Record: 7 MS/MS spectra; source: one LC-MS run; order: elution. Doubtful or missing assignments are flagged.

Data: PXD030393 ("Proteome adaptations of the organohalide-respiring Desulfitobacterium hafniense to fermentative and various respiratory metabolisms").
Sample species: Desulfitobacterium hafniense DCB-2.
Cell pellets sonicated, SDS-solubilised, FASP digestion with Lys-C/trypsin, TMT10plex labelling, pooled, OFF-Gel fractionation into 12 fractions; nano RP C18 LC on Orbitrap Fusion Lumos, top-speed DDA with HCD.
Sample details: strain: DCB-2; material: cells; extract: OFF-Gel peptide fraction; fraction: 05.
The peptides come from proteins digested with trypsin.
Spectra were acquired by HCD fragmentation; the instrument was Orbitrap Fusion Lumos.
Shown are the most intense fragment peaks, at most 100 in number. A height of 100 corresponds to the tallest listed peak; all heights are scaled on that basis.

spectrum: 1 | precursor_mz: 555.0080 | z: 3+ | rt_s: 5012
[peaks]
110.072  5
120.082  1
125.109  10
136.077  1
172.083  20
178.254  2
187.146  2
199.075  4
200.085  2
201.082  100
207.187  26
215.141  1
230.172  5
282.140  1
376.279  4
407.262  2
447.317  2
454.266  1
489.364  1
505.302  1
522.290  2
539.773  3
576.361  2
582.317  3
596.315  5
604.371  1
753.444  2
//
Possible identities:
#1 (tmt)-GFAVVAEEVRK(tmt) | probable
Molecular formula: C70[13C]8H129N17[15N]2O20 | Share of listed intensity explained: 6%
Fragment ions:
| m/z | ion |
|---|---|
| 120.082 | immonium F |
| 230.172 | cleaved tag |
| 376.279 | y1+ |
| 505.302 | b3+ |
| 604.371 | b4+ |

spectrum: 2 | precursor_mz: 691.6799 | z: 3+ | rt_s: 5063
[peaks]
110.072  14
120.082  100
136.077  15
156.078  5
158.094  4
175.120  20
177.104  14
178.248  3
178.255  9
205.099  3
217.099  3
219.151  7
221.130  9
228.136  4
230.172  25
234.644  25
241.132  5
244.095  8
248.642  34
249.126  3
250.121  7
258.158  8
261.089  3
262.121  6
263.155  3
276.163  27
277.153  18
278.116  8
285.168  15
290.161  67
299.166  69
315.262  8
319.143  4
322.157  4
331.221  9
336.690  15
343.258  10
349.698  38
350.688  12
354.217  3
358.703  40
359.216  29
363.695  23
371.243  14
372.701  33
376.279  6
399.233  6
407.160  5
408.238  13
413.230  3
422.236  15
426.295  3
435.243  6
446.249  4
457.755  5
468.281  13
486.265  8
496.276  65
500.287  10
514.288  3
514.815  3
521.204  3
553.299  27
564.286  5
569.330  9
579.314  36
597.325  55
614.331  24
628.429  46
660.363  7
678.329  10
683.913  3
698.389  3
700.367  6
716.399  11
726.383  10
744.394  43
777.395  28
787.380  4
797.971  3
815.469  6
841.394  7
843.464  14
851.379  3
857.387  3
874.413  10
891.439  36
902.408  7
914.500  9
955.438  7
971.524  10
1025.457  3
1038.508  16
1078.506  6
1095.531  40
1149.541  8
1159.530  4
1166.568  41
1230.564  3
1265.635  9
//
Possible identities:
#1 (tmt)-EHTFVAGFNYNELM(ox)R | secure
Molecular formula: C90[13C]4H138N23[15N]O27S | Share of listed intensity explained: 72%
Fragment ions:
| m/z | ion |
|---|---|
| 110.072 | immonium H |
| 120.082 | immonium F |
| 136.077 | immonium Y |
| 158.094 | y1-NH3+ |
| 175.120 | y1+ |
| 177.104 | GF-CO internal |
| 205.099 | GF internal |
| 221.130 | TF-CO internal |
| 228.136 | VAG internal |
| 230.172 | cleaved tag |
| 244.095 | NE internal |
| 248.642 | b2++ |
| 249.126 | TF internal |
| 250.121 | NY-CO internal |
| 258.158 | y2-CH4SO+ |
| 262.121 | FN internal |
| 278.116 | NY internal |
| 290.161 | b3-H2O++ |
| 299.166 | b3++ |
| 319.143 | GFN internal |
| 322.157 | y2+ |
| 331.221 | a1+ |
| 359.216 | b1+ |
| 363.695 | b4-H2O++ |
| 371.243 | y3-CH4SO+ |
| 372.701 | b4++ |
| 407.160 | YNE internal |
| 413.230 | b5-H2O++ |
| 422.236 | b5++ |
| 435.243 | y3+ |
| 457.755 | b6++ |
| 468.281 | a2+ |
| 486.265 | b7++ |
| 496.276 | b2+ |
| 500.287 | y4-CH4SO+ |
| 521.204 | NYNE internal |
| 564.286 | y4+ |
| 569.330 | a3+ |
| 579.314 | b3-H2O+ |
| 597.325 | b3+ |
| 614.331 | y5-CH4SO+ |
| 678.329 | y5+ |
| 716.399 | a4+ |
| 726.383 | b4-H2O+ |
| 744.394 | b4+ |
| 777.395 | y6-CH4SO+ |
| 815.469 | a5+ |
| 841.394 | y6+ |
| 843.464 | b5+ |
| 891.439 | y7-CH4SO+ |
| 914.500 | b6+ |
| 955.438 | y7+ |
| 971.524 | b7+ |
| 1038.508 | y8-CH4SO+ |
| 1095.531 | y9-CH4SO+ |
| 1159.530 | y9+ |
| 1166.568 | y10-CH4SO+ |
| 1230.564 | y10+ |
| 1265.635 | y11-CH4SO+ |

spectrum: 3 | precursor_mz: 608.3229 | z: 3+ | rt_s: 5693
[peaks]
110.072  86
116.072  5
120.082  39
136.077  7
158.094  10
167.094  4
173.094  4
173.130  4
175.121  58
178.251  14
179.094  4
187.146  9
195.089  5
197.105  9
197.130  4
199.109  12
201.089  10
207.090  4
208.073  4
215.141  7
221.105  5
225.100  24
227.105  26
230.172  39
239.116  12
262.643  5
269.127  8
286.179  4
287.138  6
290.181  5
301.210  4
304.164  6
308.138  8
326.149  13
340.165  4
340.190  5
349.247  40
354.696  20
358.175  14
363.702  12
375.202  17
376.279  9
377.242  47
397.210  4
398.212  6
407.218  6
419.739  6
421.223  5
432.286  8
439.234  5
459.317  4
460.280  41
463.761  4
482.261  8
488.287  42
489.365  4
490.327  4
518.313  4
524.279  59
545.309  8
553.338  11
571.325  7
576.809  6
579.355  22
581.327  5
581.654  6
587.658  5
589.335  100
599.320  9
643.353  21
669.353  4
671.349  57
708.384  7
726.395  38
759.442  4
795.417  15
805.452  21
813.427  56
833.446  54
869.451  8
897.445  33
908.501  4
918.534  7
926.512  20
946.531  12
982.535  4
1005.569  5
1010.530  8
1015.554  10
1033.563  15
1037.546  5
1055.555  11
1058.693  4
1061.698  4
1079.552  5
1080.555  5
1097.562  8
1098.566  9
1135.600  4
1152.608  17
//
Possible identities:
#1 (tmt)-FM(ox)FPELSHTIAER | secure
Molecular formula: C80[13C]4H128N19[15N]O23S | Share of listed intensity explained: 83%
Fragment ions:
| m/z | ion |
|---|---|
| 110.072 | immonium H |
| 120.082 | immonium F |
| 158.094 | y1-NH3+ |
| 173.094 | AE-CO internal |
| 175.121 | y1+ |
| 187.146 | TI-CO internal |
| 197.105 | SH-CO internal |
| 197.130 | TI-H2O internal |
| 199.109 | PE-CO internal |
| 201.089 | AE internal |
| 207.090 | SH-H2O internal |
| 215.141 | TI internal |
| 221.105 | HT-H2O internal |
| 225.100 | SH internal |
| 227.105 | PE internal |
| 230.172 | cleaved tag |
| 239.116 | HT internal |
| 286.179 | TIA internal |
| 287.138 | y2-NH3+ |
| 304.164 | y2+ |
| 308.138 | SHT-H2O internal |
| 326.149 | SHT internal |
| 340.190 | PEL internal |
| 349.247 | a1+ |
| 354.696 | y6-H2O++ |
| 358.175 | y3-NH3+ |
| 363.702 | y6++ |
| 375.202 | y3+ |
| 377.242 | b1+ |
| 398.212 | y7-H2O++ |
| 407.218 | y7++ |
| 439.234 | LSHT internal |
| 460.280 | b2-CH4SO+ |
| 463.761 | y8++ |
| 488.287 | y4+ |
| 524.279 | b2+ |
| 571.325 | y5-H2O+ |
| 576.809 | y10++ |
| 589.335 | y5+ |
| 643.353 | a3+ |
| 671.349 | b3+ |
| 708.384 | y6-H2O+ |
| 726.395 | y6+ |
| 795.417 | y7-H2O+ |
| 813.427 | y7+ |
| 833.446 | b5-CH4SO+ |
| 869.451 | a5+ |
| 897.445 | b5+ |
| 908.501 | y8-H2O+ |
| 926.512 | y8+ |
| 946.531 | b6-CH4SO+ |
| 982.535 | a6+ |
| 1010.530 | b6+ |
| 1033.563 | b7-CH4SO+ |
| 1037.546 | y9-H2O+ |
| 1055.555 | y9+ |
| 1079.552 | b7-H2O+ |
| 1080.555 | b7-H2O+ iso1 |
| 1097.562 | b7+ |
| 1098.566 | b7+ iso1 |
| 1152.608 | y10+ |

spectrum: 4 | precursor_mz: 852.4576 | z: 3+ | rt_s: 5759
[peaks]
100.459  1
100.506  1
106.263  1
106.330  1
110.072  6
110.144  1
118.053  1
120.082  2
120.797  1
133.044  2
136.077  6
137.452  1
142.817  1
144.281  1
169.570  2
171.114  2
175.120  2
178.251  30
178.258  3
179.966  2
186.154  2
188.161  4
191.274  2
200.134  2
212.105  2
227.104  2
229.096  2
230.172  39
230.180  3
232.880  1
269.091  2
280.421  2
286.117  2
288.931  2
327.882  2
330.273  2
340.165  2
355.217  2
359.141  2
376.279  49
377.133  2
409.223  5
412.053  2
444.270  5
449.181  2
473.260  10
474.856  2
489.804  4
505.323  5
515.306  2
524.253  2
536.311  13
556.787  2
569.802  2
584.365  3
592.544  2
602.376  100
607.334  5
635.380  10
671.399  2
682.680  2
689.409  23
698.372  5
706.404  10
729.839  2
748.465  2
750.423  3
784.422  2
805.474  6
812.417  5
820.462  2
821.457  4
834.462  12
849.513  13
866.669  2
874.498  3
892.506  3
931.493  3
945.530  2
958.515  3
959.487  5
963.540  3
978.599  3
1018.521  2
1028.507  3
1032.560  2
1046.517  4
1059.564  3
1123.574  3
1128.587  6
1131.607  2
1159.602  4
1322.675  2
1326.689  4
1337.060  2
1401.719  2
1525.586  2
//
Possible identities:
#1 (tmt)-NEPQNFSLYNNGVTIVC(cam)K(tmt) | secure
Molecular formula: C107[13C]8H181N27[15N]2O34S | Share of listed intensity explained: 36%
Fragment ions:
| m/z | ion |
|---|---|
| 120.082 | immonium F |
| 133.044 | immonium C(cam) |
| 136.077 | immonium Y |
| 230.172 | cleaved tag |
| 286.117 | NNG internal |
| 340.165 | PQN internal |
| 376.279 | y1+ |
| 449.181 | YNNG internal |
| 473.260 | b2+ |
| 536.311 | y2+ |
| 635.380 | y3+ |
| 698.372 | b4+ |
| 748.465 | y4+ |
| 784.422 | a5+ |
| 812.417 | b5+ |
| 849.513 | y5+ |
| 931.493 | a6+ |
| 959.487 | b6+ |
| 1018.521 | a7+ |
| 1028.507 | b7-H2O+ |
| 1046.517 | b7+ |
| 1131.607 | a8+ |
| 1159.602 | b8+ |
| 1322.675 | b9+ |

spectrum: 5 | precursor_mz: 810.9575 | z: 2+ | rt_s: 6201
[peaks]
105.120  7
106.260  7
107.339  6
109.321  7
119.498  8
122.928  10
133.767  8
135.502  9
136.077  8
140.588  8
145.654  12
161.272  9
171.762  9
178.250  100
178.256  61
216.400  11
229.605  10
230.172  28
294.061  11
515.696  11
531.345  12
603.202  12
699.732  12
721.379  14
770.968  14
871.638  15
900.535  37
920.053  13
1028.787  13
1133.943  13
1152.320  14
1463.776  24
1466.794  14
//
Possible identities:
#1 (tmt)-AASFDGLTNILNR | uncertain
Fragment ions:
| m/z | ion |
|---|---|
| 230.172 | cleaved tag |
| 721.379 | b5+ |
| 900.535 | y8+ |

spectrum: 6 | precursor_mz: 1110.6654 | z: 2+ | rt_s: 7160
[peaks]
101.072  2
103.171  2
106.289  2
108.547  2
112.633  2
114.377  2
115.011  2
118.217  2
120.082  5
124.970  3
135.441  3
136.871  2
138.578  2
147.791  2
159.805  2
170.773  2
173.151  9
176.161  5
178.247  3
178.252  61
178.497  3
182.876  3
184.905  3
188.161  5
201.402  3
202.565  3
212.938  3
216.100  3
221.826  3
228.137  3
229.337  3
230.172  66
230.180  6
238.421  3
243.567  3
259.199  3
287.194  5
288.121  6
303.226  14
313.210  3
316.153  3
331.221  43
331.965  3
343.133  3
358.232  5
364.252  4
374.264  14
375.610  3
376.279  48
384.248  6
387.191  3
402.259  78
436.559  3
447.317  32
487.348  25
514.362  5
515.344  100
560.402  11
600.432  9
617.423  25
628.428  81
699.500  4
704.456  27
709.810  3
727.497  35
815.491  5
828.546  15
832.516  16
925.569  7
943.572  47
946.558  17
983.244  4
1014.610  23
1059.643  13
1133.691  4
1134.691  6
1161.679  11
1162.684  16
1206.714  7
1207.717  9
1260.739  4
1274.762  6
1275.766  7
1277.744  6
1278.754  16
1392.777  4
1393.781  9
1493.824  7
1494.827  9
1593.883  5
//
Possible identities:
#1 (tmt)-TALLVTDAFLNQSGLAK(tmt) | secure
Molecular formula: C95[13C]8H172N22[15N]2O29 | Share of listed intensity explained: 78%
Fragment ions:
| m/z | ion |
|---|---|
| 101.072 | immonium Q |
| 120.082 | immonium F |
| 216.100 | QS internal |
| 228.137 | LN internal |
| 230.172 | cleaved tag |
| 288.121 | TDA internal |
| 303.226 | a1+ |
| 316.153 | VTD internal |
| 331.221 | b1+ |
| 374.264 | a2+ |
| 376.279 | y1+ |
| 384.248 | b2-H2O+ |
| 387.191 | VTDA internal |
| 402.259 | b2+ |
| 447.317 | y2+ |
| 487.348 | a3+ |
| 515.344 | b3+ |
| 560.402 | y3+ |
| 600.432 | a4+ |
| 617.423 | y4+ |
| 628.428 | b4+ |
| 699.500 | a5+ |
| 704.456 | y5+ |
| 727.497 | b5+ |
| 815.491 | y6-NH3+ |
| 828.546 | b6+ |
| 832.516 | y6+ |
| 925.569 | b7-H2O+ |
| 943.572 | b7+ |
| 946.558 | y7+ |
| 1014.610 | b8+ |
| 1059.643 | y8+ |
| 1133.691 | a9+ |
| 1134.691 | a9+ iso1 |
| 1161.679 | b9+ |
| 1206.714 | y9+ |
| 1207.717 | y9+ iso1 |
| 1274.762 | b10+ |
| 1275.766 | b10+ iso1 |
| 1277.744 | y10+ |
| 1392.777 | y11+ |
| 1493.824 | y12+ |
| 1494.827 | y12+ iso1 |

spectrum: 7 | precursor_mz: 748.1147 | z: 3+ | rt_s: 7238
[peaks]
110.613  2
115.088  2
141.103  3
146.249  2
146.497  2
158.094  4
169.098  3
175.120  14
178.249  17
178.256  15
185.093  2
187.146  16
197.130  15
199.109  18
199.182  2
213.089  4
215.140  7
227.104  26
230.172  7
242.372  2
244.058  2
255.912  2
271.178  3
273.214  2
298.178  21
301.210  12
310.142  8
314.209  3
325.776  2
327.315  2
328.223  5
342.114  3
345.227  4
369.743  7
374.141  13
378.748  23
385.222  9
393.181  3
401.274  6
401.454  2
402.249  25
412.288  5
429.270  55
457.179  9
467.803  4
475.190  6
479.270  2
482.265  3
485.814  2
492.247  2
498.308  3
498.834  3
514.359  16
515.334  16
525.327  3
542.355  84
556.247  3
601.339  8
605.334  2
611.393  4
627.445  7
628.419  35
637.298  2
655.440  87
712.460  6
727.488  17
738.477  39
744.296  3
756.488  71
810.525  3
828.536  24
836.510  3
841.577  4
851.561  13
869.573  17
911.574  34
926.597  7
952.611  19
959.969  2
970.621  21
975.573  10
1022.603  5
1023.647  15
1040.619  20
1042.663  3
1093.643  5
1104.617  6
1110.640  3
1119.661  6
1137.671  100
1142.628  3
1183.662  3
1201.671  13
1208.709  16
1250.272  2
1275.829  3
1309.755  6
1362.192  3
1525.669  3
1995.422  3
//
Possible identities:
#1 (tmt)-AQLLTLTAPEM(ox)TVLLGGLR | secure
Molecular formula: C97[13C]4H177N24[15N]O29S | Share of listed intensity explained: 81%
Fragment ions:
| m/z | ion |
|---|---|
| 141.103 | AP-CO internal |
| 158.094 | y1-NH3+ |
| 169.098 | AP internal |
| 175.120 | y1+ |
| 187.146 | LT-CO internal |
| 197.130 | LT-H2O internal |
| 199.109 | PE-CO internal |
| 215.140 | LT internal |
| 227.104 | PE internal |
| 230.172 | cleaved tag |
| 271.178 | y2-NH3+ |
| 273.214 | a1+ |
| 301.210 | b1+ |
| 314.209 | TVL internal |
| 328.223 | LLT internal |
| 345.227 | y3+ |
| 374.141 | PEM(ox) internal |
| 385.222 | y4-NH3+ |
| 401.274 | a2+ |
| 402.249 | y4+ |
| 429.270 | b2+ |
| 475.190 | PEM(ox)T internal |
| 498.308 | y5-NH3+ |
| 514.359 | a3+ |
| 515.334 | y5+ |
| 525.327 | b3-NH3+ |
| 542.355 | b3+ |
| 601.339 | y11++ |
| 611.393 | y6-NH3+ |
| 627.445 | a4+ |
| 628.419 | y6+ |
| 655.440 | b4+ |
| 727.488 | y7+ |
| 738.477 | b5-H2O+ |
| 756.488 | b5+ |
| 810.525 | y8-H2O+ |
| 828.536 | y8+ |
| 841.577 | a6+ |
| 851.561 | b6-H2O+ |
| 869.573 | b6+ |
| 911.574 | y9-CH4SO+ |
| 952.611 | b7-H2O+ |
| 970.621 | b7+ |
| 975.573 | y9+ |
| 1023.647 | b8-H2O+ |
| 1040.619 | y10-CH4SO+ |
| 1104.617 | y10+ |
| 1137.671 | y11-CH4SO+ |
| 1183.662 | y11-H2O+ |
| 1201.671 | y11+ |
| 1208.709 | y12-CH4SO+ |
| 1309.755 | y13-CH4SO+ |